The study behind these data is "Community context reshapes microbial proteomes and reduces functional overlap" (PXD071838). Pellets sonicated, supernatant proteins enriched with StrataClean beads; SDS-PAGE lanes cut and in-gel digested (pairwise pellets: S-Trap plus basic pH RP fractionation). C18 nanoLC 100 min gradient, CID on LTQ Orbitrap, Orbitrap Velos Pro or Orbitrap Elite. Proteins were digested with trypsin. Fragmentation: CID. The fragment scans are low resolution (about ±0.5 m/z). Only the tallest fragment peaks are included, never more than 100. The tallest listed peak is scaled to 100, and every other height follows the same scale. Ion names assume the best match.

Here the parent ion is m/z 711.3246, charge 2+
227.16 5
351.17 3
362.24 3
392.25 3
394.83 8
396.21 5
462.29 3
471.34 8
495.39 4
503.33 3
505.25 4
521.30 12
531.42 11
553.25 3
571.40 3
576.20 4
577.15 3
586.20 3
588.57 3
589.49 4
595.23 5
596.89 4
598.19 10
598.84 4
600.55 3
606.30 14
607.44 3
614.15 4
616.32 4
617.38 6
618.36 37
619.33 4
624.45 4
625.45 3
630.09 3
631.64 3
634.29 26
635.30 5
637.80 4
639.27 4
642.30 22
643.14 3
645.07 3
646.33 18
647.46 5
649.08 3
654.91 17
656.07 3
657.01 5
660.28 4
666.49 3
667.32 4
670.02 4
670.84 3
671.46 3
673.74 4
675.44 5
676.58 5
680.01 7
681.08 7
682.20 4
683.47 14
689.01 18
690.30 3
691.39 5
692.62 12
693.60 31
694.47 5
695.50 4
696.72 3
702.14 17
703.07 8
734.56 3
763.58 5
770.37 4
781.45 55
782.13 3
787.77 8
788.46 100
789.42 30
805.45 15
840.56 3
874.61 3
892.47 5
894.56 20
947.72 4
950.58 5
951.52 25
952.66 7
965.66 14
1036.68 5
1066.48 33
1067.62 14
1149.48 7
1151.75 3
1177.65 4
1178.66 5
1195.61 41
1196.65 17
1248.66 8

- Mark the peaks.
  788.46 (y_7), 1195.61 (y_10), 1066.48 (y_9), 789.42 (y_7 iso1), 634.29 (b_5), 951.52 (y_8), 654.91 (y_11^2), 1196.65 (y_10 iso1), 1067.62 (y_9 iso1), 598.19 (y_10^2), 471.34 (b_4), 952.66 (y_8 iso1), 635.30 (b_5 iso1), 691.39 (y_6), 616.32 (b_5-18), 1177.65 (y_10-18), 462.29 (y_4)

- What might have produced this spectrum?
  ILEDYPDNEDAK
Estimated probability: 99%

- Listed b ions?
  b4 and b5.

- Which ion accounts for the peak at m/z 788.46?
  The peak at m/z 788.46 comes from y_7, that is, the last 7 residues (PDNEDAK), charge 1+.